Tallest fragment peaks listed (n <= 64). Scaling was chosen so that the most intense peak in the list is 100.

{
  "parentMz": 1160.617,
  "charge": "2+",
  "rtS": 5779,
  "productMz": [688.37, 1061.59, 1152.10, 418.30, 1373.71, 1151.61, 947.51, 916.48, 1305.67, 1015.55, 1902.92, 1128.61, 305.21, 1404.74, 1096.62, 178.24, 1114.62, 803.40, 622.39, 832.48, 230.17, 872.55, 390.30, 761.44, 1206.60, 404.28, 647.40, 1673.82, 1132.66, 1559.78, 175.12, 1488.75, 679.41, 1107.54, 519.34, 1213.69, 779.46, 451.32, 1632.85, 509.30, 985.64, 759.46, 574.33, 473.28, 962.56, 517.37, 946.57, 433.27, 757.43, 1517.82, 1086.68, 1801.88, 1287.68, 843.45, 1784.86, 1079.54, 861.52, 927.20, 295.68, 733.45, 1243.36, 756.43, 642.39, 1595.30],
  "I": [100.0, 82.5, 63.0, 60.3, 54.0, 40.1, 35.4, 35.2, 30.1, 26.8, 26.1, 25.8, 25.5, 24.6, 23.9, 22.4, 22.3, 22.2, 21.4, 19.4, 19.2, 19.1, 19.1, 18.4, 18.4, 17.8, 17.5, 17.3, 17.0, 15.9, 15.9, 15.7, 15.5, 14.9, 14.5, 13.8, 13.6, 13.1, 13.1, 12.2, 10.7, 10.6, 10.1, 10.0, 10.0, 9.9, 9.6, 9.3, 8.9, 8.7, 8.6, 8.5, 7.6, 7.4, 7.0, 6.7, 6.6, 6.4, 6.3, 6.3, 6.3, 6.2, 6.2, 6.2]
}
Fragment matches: 175.12 y1; 305.21 intact tag; 390.30 a1; 418.30 b1; 473.28 y4; 519.34 b2; 574.33 y5; 647.40 b3; 688.37 y6; 733.45 a4; 761.44 b4; 803.40 y7; 832.48 b5; 916.48 y8; 947.51 b6; 1015.55 y9; 1079.54 a7; 1107.54 b7; 1114.62 y10; 1151.61 parent-H2O^2; 1152.10 parent-NH3^2; 1206.60 b8; 1213.69 y11; 1305.67 b9; 1373.71 y12; 1404.74 b10; 1488.75 y13; 1517.82 b11; 1559.78 y14; 1632.85 b12; 1673.82 y15; 1784.86 y16-NH3; 1801.88 y16; 1902.92 y17
Leading candidate: [+304.2071]-LTQNADC[+57.0215]VVVLDNTALNR
Match confidence: 99%
PTMs: a TMTpro tag on the N-terminus and carbamidomethylation on C7
Calculated mass: 2319.2177 Da
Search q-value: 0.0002
Measured neutral mass: 2319.219 Da

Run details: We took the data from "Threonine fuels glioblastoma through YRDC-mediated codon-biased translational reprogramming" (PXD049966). Derived from Homo sapiens. Sample conditions: strain: GSC456; material: glioblastoma stem cells; health: glioblastoma; fraction: 04. The protease here was trypsin. Run on Orbitrap Fusion Lumos, fragmented with HCD.